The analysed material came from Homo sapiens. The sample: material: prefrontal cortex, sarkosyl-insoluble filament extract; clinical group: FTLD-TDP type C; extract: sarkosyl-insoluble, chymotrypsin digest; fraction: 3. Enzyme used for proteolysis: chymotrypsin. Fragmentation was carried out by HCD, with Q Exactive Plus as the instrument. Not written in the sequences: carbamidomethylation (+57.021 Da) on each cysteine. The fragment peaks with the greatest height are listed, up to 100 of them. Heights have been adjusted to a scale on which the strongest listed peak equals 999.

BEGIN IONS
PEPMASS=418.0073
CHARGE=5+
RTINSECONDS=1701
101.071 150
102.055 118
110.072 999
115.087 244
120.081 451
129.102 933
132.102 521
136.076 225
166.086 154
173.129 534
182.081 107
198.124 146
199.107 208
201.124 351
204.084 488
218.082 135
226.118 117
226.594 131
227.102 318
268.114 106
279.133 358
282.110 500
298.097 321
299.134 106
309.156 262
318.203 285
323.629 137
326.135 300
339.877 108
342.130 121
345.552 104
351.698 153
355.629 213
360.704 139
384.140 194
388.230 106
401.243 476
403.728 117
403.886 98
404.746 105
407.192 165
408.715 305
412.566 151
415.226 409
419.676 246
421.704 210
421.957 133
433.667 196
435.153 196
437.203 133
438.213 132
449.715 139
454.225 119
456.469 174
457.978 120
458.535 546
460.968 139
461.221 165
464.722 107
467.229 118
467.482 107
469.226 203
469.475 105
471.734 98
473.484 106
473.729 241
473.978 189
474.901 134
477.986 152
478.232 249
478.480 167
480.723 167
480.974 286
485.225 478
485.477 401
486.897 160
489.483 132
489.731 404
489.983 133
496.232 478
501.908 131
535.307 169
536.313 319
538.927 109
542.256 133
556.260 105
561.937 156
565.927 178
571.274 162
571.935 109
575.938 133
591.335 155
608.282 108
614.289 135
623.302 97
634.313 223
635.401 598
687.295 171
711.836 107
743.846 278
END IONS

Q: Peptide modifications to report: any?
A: Yes. The peptide carries the following: oxidation on M5.

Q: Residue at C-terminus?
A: Leucine or isoleucine, written L/I.

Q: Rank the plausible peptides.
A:
  HCHQM[Oxidation]GVVHRDLKPENL (0.99)

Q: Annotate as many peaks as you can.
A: 101.071 (immonium Q); 102.055 (immonium E); 110.072 (immonium H); 132.102 (y1); 218.082 (b3^2); 282.110 (b4^2); 298.097 (b2); 355.629 (b5^2); 384.140 (b6^2); 433.667 (b7^2); 435.153 (b3); 454.225 (y4-18); 458.535 (b11^3); 496.232 (b12^3); 538.927 (b13^3); 571.274 (b14^3); 614.289 (b15^3); 687.295 (b11^2); 743.846 (b12^2)